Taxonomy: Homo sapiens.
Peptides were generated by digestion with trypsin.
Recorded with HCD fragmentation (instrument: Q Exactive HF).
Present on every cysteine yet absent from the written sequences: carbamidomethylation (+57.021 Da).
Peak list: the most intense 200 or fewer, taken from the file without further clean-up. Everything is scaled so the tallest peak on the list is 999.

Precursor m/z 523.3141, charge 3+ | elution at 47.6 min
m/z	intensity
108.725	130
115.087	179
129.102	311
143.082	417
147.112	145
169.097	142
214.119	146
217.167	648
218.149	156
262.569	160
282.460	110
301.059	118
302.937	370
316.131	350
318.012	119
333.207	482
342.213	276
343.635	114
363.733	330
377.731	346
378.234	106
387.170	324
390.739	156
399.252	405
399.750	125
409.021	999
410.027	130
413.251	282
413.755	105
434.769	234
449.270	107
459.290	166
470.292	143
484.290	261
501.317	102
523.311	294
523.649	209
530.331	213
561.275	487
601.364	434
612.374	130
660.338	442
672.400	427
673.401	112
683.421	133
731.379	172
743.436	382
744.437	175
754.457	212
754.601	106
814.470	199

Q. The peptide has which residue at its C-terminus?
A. That is lysine (K).

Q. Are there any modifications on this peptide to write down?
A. Nope.

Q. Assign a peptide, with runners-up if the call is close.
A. LRVDKAAAAAAALQAK (confidence 99%)

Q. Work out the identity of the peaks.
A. 333.207 -> b6-H2O++ | 601.364 -> y6 | 672.400 -> y7 | 743.436 -> y8 | 377.731 -> b7++ | 129.102 -> y1-H2O | 523.311 -> precursor+++ | 413.251 -> b8++ | 342.213 -> b6++ | 484.290 -> b4 | 530.331 -> y5 | 754.457 -> b7 | 523.649 -> precursor+++ isotope | 814.470 -> y9 | 744.437 -> y8 isotope | 459.290 -> y4 | 218.149 -> y2 | 214.119 -> AAA internal | 147.112 -> y1 | 683.421 -> b6 | 612.374 -> b5 | 673.401 -> y7 isotope | 378.234 -> b7++ isotope | 413.755 -> b8++ isotope

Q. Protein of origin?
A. Large ribosomal subunit protein uL4 (RPL4, P36578), residues 349 to 364.

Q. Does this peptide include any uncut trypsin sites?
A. The sequence shows 2: after R2 and K5.

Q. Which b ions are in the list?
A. b4, b5, b6, b7 and b8.